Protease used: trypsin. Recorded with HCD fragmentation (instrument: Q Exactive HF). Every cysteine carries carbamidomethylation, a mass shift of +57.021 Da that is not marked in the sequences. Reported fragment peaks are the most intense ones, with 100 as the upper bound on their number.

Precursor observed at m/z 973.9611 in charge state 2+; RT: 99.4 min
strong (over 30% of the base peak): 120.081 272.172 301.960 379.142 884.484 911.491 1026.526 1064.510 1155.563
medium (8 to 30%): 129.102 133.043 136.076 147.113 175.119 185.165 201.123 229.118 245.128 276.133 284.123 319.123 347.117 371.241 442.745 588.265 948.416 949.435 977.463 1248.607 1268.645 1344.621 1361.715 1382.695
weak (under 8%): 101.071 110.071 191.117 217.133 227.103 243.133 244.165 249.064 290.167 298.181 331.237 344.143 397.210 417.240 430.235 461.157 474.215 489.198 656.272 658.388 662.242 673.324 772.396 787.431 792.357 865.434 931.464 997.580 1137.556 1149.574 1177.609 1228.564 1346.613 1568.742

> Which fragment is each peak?
y1 at 175.119; y2 at 272.172; y3 at 371.241; y8 at 911.491; y9 at 1026.526; y10 at 1155.563; y11 at 1268.645; y12 at 1382.695; b3 at 379.142; b6 at 792.357; y10-H2O at 1137.556; b5-NH3 at 662.242; a2 at 191.117; internal CWN at 461.157; Imm-F at 120.081; Imm-C(cam) at 133.043

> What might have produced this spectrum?
1) AFCWNLEDPSENLVPR [99%]

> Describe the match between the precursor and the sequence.
Using the theoretical m/z of 973.9569, one obtains an error of +4.3 ppm.

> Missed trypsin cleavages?
Zero.